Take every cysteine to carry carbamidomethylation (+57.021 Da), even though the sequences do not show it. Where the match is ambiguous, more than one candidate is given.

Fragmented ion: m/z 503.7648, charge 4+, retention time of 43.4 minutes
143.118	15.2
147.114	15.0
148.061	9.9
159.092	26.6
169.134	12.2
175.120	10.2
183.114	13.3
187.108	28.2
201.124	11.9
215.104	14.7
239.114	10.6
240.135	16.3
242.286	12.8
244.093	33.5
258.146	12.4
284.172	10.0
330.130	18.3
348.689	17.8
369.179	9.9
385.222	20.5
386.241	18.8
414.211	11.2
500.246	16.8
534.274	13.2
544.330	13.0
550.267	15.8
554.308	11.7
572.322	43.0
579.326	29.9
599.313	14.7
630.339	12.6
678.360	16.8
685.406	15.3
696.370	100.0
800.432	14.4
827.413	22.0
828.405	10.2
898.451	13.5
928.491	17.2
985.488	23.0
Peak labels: 147.114 y1, 159.092 imm W, 183.114 int(SI-H2O), 187.108 int(VS), 201.124 int(SI), 215.104 int(VD), 239.114 int(TH), 240.135 int(GSI-H2O), 244.093 int(DQ), 258.146 int(GSI), 284.172 y2, 348.689 y6++, 385.222 y3, 386.241 b4, 414.211 y7++, 500.246 y4, 544.330 a5, 550.267 int(PVDTH), 554.308 b5-H2O, 572.322 b5, 599.313 y5, 678.360 y6-H2O, 685.406 b6, 696.370 y6, 800.432 b7, 827.413 y7, 898.451 y8, 928.491 b8, 985.488 y9
Candidate: KGSIWIDQVSAMPVDTHK
Estimated confidence: good
Modifications: none | Elemental formula: C89H142N24O27S | Share of listed intensity explained: 79% | Bonds covered: 14 of 17 | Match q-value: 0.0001 | Precursor neutral mass: 2011.030 Da | Order not fixed by the main ion series: K1-I4

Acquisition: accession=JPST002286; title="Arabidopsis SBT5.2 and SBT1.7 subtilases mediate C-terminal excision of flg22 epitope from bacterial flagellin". Sample details: organism: Arabidopsis thaliana; strain: Columbia; material: submerged culture medium; genotype: wild type; medium: B5 liquid medium with 1% sucrose; extract: Lys-C/trypsin digest. For digestion, trypsin was used. Note that the data were acquired on Q Exactive with HCD fragmentation.